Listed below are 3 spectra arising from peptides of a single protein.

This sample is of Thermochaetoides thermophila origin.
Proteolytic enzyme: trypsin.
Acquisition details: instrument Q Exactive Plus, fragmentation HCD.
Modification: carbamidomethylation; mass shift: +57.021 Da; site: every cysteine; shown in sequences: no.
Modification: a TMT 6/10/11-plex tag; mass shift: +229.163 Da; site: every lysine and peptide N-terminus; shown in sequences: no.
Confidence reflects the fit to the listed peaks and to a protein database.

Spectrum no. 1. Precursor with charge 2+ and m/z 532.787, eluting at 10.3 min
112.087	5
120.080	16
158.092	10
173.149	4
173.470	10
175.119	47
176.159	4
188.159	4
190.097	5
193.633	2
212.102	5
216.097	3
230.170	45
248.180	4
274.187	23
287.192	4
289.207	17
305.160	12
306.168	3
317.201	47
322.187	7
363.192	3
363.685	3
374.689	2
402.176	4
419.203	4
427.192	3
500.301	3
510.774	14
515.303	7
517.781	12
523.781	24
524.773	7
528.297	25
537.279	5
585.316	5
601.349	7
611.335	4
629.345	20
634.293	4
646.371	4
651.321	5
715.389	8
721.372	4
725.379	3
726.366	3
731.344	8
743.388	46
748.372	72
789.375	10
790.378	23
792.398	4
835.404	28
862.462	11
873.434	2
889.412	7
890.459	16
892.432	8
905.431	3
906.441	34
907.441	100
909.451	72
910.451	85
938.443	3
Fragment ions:
ion	m/z
imm(R-NH3)	112.09
imm(F)	120.08
y1-NH3+	158.09
y1+	175.12
int. PN	212.10
int. NT	216.10
tag ion	230.17
a1+	289.21
y2-NH3+	305.16
b1+	317.20
y2+	322.19
y6++	374.69
y3-NH3+	419.20
int. PNTN	427.19
a3+	500.30
precursor-H2O++	523.78
b3+	528.30
y4+	537.28
a4+	601.35
b4-H2O+	611.34
b4+	629.35
y5-NH3+	634.29
y5+	651.32
a5+	715.39
b5-H2O+	725.38
b5-NH3+	726.37
y6-NH3+	731.34
b5+	743.39
y6+	748.37
a6+	862.46
b6-NH3+	873.43
b6+	890.46
Hits:
#1 SPNTNFR (almost certain, 99%)

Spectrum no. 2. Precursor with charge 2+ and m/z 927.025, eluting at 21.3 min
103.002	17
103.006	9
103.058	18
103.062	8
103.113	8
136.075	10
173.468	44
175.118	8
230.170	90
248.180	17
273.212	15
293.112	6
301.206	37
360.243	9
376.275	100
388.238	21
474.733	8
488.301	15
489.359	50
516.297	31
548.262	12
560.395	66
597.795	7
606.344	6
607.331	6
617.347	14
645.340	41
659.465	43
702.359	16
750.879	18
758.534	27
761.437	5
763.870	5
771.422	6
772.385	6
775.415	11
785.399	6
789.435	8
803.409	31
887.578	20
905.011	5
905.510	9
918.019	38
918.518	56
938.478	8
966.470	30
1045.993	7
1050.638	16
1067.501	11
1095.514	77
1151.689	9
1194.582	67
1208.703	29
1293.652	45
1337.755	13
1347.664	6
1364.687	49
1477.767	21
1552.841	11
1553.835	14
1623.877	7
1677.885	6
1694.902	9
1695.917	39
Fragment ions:
ion	m/z
imm(Y)	136.08
tag ion	230.17
a1+	273.21
int. YE	293.11
b1+	301.21
a2+	360.24
y1+	376.28
b2+	388.24
a3+	488.30
y2+	489.36
b3+	516.30
y3+	560.40
a4+	617.35
b4+	645.34
y4+	659.47
b5+	702.36
y5+	758.53
a6+	775.42
b6-H2O+	785.40
b6+	803.41
y6+	887.58
precursor-H2O++	918.02
precursor-NH3++	918.52
a7+	938.48
b7+	966.47
y7+	1050.64
b8+	1095.51
y8+	1151.69
b9+	1194.58
y9+	1208.70
b10+	1293.65
y10+	1337.76
b11-NH3+	1347.66
b11+	1364.69
b12+	1477.77
y12+	1552.84
y12+ 13C	1553.84
Hits:
#1 ASQEGTYEVVAIK (almost certain, 99%)

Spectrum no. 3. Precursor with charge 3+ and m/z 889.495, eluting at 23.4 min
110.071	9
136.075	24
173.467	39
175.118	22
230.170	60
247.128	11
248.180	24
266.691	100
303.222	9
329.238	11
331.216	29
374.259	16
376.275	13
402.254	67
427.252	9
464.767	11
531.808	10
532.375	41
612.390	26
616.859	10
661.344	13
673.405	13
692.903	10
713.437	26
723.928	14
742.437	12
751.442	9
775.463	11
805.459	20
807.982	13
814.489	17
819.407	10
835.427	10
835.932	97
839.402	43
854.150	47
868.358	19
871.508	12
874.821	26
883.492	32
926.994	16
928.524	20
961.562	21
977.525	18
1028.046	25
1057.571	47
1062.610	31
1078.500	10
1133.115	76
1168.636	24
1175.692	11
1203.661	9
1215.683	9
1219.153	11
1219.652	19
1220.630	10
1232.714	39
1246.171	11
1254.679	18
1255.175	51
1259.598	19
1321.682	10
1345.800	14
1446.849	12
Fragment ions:
ion	m/z
imm(Y)	136.08
y1+	175.12
tag ion	230.17
y2++	266.69
a1+	303.22
b1+	331.22
a2+	374.26
b2+	402.25
y7++	531.81
y2+	532.38
b4+	612.39
y9++	616.86
y10++	673.41
b5+	713.44
y11++	723.93
y4+	775.46
y12++	805.46
b6+	814.49
b7+	871.51
precursor-H2O+++	883.49
y15++	926.99
b8+	928.52
y6+	961.56
y16++	977.53
y17++	1028.05
b9+	1057.57
y7+	1062.61
y19++	1133.12
y20++	1168.64
y8+	1175.69
y9-NH3+	1215.68
b10+	1220.63
y9+	1232.71
b11+	1321.68
y10+	1345.80
y11+	1446.85
Hits:
#1 TAPLTTGGEYTLGLTSVQDKR (almost certain, 99%)

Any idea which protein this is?
Nucleoporin POM152 (POM152, G0SB44, Chaetomium thermophilum).

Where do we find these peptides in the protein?
TAPLTTGGEYTLGLTSVQDKR (722-742), SPNTNFR (1122-1128), ASQEGTYEVVAIK (1230-1242).

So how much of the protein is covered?
The peptides cover 41 of the 1270 residues, i.e. 3%.